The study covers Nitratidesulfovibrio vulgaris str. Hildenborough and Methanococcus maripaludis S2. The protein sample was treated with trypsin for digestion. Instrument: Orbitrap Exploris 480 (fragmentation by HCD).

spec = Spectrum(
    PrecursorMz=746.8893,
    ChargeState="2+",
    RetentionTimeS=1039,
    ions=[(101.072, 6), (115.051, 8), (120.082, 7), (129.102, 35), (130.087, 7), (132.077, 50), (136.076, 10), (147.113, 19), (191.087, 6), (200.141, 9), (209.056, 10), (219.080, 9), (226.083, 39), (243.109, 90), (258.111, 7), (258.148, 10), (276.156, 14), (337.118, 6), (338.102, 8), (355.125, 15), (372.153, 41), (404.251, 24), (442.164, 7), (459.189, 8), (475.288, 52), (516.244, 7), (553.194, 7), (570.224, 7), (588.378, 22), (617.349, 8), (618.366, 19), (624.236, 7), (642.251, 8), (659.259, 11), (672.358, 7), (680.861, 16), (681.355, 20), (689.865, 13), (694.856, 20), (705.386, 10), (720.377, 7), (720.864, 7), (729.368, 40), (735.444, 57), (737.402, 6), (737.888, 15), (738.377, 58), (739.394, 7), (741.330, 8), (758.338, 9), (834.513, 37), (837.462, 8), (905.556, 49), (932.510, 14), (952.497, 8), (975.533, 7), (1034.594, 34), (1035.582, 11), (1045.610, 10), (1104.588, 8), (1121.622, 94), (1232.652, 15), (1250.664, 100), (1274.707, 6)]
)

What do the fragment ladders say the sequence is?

The precursor sits at m/z 746.8893 with charge 2+, so the neutral mass is 1491.764 Da.

y ions read from the C-terminal end; the starting point is water plus a proton (19.018):
y1 147.113: +128.095 = K
y2 276.156: +129.043 = E
y3 404.251: +128.095 = K
y4 475.288: +71.037 = A
y5 588.378: +113.090 = L/I
y6 735.444: +147.066 = F
y7 834.513: +99.069 = V
y8 905.556: +71.043 = A
y9 1034.594: +129.038 = E
y10 1121.622: +87.028 = S
y11 1250.664: +129.042 = E
Going from the last y ion to the whole peptide (MH+): 242.11 = a gap, perhaps E + L/I, or N + Q

Starting from a proton (1.007), the b series reads from the N-terminus:
b2 243.109: +242.102 = a gap, perhaps N + Q
b3 372.153: +129.044 = E
b4 459.189: +87.036 = S
b6 659.259: +200.070 = a gap, perhaps A + E, or C + P
b7 758.338: +99.079 = V

Sequence with mass gaps: [242.102]ESEAVFLAKEK. L = Leu or Ile.

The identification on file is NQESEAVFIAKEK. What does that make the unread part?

242.102 = NQ (calculated 242.102)
Peptide mass: 1491.757 Da (calculated).

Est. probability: 0.99
Labelled peaks:
101.072	imm. Q
120.082	imm. F
129.102	y1-H2O
130.087	y1-NH3
147.113	y1
200.141	int. AK
226.083	b2-NH3
243.109	b2
258.111	int. QE
258.148	y2-H2O
276.156	y2
355.125	b3-NH3
372.153	b3
404.251	y3
442.164	b4-NH3
459.189	b4
475.288	y4
570.224	b5-H2O
588.378	y5
659.259	b6
680.861	y12-H2O^2
681.355	y12-NH3^2
689.865	y12^2
735.444	y6
737.888	precursor-H2O^2
738.377	precursor-NH3^2
758.338	b7
834.513	y7
905.556	y8
1034.594	y9
1104.588	y10-NH3
1121.622	y10
1232.652	y11-H2O
1250.664	y11